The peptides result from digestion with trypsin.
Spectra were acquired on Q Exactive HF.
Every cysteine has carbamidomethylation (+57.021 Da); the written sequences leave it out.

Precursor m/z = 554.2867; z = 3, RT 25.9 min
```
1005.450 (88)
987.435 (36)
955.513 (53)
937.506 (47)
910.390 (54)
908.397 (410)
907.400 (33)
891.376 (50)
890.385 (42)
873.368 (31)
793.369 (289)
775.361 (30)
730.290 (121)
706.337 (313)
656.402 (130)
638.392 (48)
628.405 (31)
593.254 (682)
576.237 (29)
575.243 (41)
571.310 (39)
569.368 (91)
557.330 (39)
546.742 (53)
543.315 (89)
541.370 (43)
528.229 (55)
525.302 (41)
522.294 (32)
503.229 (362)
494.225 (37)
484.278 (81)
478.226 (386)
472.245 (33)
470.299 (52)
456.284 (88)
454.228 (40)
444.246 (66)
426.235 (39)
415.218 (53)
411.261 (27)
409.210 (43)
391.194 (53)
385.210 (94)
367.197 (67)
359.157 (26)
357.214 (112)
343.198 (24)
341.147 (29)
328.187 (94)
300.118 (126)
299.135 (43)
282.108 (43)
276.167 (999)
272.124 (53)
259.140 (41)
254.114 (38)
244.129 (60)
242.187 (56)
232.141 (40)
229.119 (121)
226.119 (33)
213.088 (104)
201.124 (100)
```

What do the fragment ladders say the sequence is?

Precursor (3+) at m/z 554.2867: neutral mass 1659.838 Da.

y series | from C-terminus | start H2O + H+ (19.018):
y2 276.167: +257.149 = perhaps E + K, or R + T (order unknown)
y3 391.194: +115.027 = D
y4 478.226: +87.032 = S
y5 593.254: +115.028 = D
y6 706.337: +113.083 = L/I
y7 793.369: +87.032 = S
y8 908.397: +115.028 = maybe D
y9 1005.450: +97.053 = P
Interval from the last y ion to the full peptide (MH+): 655.40 = unidentified residues

The b ions, taken from the N-terminus, build up from a proton (1.007):
b2 242.187: +241.180 = perhaps K + L/I (order unknown)
b3 357.214: +115.027 = D
b4 470.299: +113.085 = L/I
b5 569.368: +99.069 = V
b6 656.402: +87.034 = S
b? 955.513: +299.111 = unidentified residues

Partial sequence: (241.180 Da)DLVSP(115.028 Da)SLDSD(257.149 Da). Mass does not tell L from I, so L stands for either.

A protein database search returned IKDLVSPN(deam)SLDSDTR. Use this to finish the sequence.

Gap 241.180 -> IK (241.179)
Gap 115.028 -> N(deam) (115.027)
Gap 257.149 -> TR (257.149)
Its calculated mass is 1659.832 Da, and the precursor gives 1659.838.

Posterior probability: 0.99
Peak labels:
201.12	internal SL
213.09	internal PN(deam)
229.12	internal DL
242.19	b2
244.13	internal KD
259.14	y2-NH3
276.17	y2
282.11	internal SPN(deam)-H2O
300.12	internal SPN(deam)
328.19	internal DLV
357.21	b3
391.19	y3
415.22	internal DLVS
456.28	internal KDLV
470.30	b4
478.23	y4
494.23	y9-H2O++
503.23	y9++
528.23	internal PN(deam)SLD
541.37	a5
546.74	y10++
569.37	b5
575.24	y5-H2O
593.25	y5
628.41	a6
638.39	b6-H2O
656.40	b6
706.34	y6
775.36	y7-H2O
793.37	y7
890.39	y8-H2O
891.38	y8-NH3
908.40	y8
937.51	b9-H2O
955.51	b9
987.44	y9-H2O
1005.45	y9